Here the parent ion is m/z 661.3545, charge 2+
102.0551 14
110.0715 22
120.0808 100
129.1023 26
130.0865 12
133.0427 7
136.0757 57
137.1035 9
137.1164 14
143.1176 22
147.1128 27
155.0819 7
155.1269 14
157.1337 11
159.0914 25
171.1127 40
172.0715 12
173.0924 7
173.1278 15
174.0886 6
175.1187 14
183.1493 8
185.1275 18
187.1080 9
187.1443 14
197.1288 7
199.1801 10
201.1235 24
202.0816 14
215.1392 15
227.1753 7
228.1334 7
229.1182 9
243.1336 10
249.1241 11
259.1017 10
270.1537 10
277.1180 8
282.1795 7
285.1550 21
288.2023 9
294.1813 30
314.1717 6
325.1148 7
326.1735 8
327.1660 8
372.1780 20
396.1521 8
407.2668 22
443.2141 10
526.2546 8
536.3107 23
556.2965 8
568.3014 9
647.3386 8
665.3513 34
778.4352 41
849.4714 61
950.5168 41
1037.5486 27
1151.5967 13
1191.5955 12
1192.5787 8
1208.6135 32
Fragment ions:
147.1128  y1 +K
294.1813  y2 +F
407.2668  y3 +L
536.3107  y4 +E
665.3513  y5 +Q(deam)
778.4352  y6 +I
849.4714  y7 +A
950.5168  y8 +T
1037.5486  y9 +S
1151.5967  y10 +N
1208.6135  y11 +G
171.1127  b2 +IG
285.1550  b3 +N
129.1023  y1-H2O
130.0865  y1-NH3
647.3386  y5-H2O
1191.5955  y11-NH3
143.1176  a2
155.0819  internal TA-H2O
157.1337  internal AI-CO
172.0715  internal GN
173.0924  internal TA
174.0886  internal NS-CO
185.1275  internal AI
202.0816  internal NS
215.1392  internal IQ(deam)-CO
243.1336  internal IQ(deam)
259.1017  internal GNS
314.1717  internal AIQ(deam)
372.1780  internal IQ(deam)E
443.2141  internal AIQ(deam)E
102.0551  E immonium
120.0808  F immonium
Assignment: IGNSTAIQ(deam)ELFK
ID confidence: 0.99
Alternative assignments: none found
Mods: deamidation on Q8
Formula: C59H96N14O20
Calculated monoisotopic mass: 1320.6925 Da
Precursor error: +1.4 ppm
Bonds covered: 11 of 11
Neutral mass: 1320.694 Da
Order not shown by the fragments: none

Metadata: The specimen is from Homo sapiens. Sample conditions: material: formalin-fixed paraffin-embedded tumor tissue; clinical group: diffuse large B-cell lymphoma; mixed: patient tumor and super-SILAC cell line standard; extract: tryptic peptides, strong anion exchange fractionation. Which fragmentation method? HCD.